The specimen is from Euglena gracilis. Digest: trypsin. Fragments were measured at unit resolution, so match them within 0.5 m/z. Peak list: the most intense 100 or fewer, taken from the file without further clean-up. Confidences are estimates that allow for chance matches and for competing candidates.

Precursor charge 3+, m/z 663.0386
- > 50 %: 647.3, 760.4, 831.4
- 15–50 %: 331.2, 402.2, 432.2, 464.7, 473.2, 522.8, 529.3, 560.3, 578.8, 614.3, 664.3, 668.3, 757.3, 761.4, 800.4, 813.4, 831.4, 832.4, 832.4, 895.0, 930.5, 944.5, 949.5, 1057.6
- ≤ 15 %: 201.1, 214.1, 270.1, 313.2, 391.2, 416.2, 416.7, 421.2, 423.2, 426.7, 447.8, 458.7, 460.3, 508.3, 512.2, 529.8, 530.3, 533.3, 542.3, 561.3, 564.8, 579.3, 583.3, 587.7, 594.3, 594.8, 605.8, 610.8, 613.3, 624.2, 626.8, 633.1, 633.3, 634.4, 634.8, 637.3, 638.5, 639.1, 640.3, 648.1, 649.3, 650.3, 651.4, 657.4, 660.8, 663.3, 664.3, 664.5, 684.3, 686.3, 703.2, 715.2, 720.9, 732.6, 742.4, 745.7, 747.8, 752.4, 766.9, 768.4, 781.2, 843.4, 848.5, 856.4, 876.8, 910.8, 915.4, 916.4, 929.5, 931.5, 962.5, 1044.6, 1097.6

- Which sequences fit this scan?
  M[Oxidation]KHIAAYLLVALSGATPSK
Match probability: 0.99
Alternative assignments: none close

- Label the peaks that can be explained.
  y3-H2O+	313.2
y3+	331.2
y9++ or b7++	416.2
y4+	432.2
b4-H2O+	508.3
b9++	529.3
y6-H2O+	542.3
y6+	560.3
y6+ isotope	561.3
y12++ or b10++	578.8
b11++ or y18+++	614.3
y7+	647.3
y7+ isotope	648.1
b6-H2O+	650.3
b6+	668.3
y8-H2O+	742.4
y8+	760.4
y8+ isotope	761.4
b7-H2O+ or y9-H2O+	813.4
b7+ or y9+	831.4
y10+	930.5
y10+ isotope	931.5
b8+	944.5
b9+	1057.6

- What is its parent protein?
  60S large subunit ribosomal protein P2 (A0A7L5NVS3), residues 1 to 19.

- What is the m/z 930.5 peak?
  Assignment for m/z 930.5: y10+, i.e. the last 10 residues (VALSGATPSK), charge 1+.

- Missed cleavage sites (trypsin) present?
  Yes, 1; the enzyme did not cut after K2.